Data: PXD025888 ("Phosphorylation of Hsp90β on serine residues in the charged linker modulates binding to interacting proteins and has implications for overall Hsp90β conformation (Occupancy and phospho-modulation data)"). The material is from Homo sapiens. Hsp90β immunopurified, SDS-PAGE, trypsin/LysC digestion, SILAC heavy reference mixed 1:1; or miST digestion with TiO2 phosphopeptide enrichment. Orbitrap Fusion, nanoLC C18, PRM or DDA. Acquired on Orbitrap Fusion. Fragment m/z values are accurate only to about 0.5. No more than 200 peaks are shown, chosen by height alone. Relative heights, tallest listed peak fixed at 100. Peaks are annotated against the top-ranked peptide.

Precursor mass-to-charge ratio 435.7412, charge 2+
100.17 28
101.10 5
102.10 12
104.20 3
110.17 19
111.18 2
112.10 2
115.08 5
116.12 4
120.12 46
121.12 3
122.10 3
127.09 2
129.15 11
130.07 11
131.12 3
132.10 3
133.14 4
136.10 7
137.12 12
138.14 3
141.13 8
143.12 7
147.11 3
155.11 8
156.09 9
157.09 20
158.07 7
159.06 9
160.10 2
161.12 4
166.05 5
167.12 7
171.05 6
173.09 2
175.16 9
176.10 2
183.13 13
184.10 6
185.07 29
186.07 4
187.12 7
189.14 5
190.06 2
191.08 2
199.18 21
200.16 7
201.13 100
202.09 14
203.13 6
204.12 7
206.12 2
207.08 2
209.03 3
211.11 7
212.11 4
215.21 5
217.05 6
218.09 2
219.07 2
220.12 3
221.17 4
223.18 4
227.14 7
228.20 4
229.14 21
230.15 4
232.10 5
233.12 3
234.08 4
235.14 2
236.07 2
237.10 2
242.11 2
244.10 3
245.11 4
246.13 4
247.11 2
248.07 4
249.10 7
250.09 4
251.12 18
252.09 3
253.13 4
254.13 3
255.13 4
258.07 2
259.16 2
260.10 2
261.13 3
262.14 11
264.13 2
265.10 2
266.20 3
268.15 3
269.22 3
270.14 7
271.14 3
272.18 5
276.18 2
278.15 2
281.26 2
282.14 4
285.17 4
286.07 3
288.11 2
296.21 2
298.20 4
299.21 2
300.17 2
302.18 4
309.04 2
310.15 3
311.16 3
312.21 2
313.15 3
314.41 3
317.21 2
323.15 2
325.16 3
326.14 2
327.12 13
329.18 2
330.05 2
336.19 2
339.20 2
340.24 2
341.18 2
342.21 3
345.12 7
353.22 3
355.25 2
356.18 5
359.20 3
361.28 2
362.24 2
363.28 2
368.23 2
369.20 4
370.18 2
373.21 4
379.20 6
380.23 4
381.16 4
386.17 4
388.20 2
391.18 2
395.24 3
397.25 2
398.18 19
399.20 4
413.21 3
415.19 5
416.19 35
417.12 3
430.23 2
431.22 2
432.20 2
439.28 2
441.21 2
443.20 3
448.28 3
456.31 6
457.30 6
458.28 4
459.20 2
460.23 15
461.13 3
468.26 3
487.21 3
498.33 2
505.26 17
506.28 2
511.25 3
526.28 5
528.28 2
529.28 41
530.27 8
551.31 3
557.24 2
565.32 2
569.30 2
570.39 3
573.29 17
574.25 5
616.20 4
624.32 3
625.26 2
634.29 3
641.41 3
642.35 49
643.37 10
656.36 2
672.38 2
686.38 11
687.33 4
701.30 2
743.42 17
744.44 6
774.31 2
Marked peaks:
201.13,a2
642.35,y5
529.28,y4
416.19,y3
185.07,y1
229.14,b2
398.18,y3-H2O
327.12,y2-H2O
686.38,b6
643.37,y5 M+1
530.27,y4 M+1
345.12,y2
211.11,b2-H2O
526.28,b5
687.33,b6 M+1
417.12,y3 M+1
342.21,b3
Putative IDs:
1. DILIAC(cam)R(+10) - high, 99%
Mods: carbamidomethylation on C6 and a heavy SILAC label on R7; Formula: C30[13C]6H65N7[15N]4O11S; Calculated monoisotopic mass: 869.4668 Da; Bond coverage: 5 of 6; Protein: Leucine-rich PPR motif-containing protein, mitochondrial (LRPPRC, P42704); Location: 1038-1044; Measured neutral mass: 869.468 Da; Order not fixed by the main ion series: D1-I2